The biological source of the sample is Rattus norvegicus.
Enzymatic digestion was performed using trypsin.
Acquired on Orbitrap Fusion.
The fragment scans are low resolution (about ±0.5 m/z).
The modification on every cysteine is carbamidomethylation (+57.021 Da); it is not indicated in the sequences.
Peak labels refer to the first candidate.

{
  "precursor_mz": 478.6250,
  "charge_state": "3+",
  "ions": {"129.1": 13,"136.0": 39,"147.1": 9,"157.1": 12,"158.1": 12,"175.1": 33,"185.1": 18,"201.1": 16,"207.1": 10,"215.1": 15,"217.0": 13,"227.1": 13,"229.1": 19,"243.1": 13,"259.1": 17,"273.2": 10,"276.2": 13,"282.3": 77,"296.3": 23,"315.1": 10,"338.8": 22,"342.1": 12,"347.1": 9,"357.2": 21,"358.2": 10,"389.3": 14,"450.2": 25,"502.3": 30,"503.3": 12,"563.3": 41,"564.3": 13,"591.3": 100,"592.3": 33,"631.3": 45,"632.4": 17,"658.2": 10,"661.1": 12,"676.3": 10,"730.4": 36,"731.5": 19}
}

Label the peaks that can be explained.
175.1 = y1 +R | 276.2 = y2 +T | 389.3 = y3 +L | 502.3 = y4 +L | 631.3 = y5 +E | 730.4 = y6 +V | 661.1 = y11 2+ | 201.1 = b2 +LS | 357.2 = b3 +R | 591.3 = b5 +PH | 296.3 = b5 2+ | 157.1 = y1-H2O | 158.1 = y1-NH3 | 259.1 = y2-NH3 | 563.3 = a5 | 503.3 = y4 isotope | 592.3 = b5 isotope | 632.4 = y5 isotope | 731.5 = y6 isotope

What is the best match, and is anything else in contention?
1. LSRPHIVELLTR	0.99

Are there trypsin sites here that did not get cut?
No missed sites.

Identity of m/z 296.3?
That peak, m/z 296.3, is b5 2+: the first 5 residues (LSRPH), charge 2+.

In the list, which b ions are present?
b2, b3 and b5.

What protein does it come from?
Capping protein inhibiting regulator of actin dynamics (Cracd, A0ABK0LCY4), residues 1084 to 1095 (other genes whose proteins hold it: 1).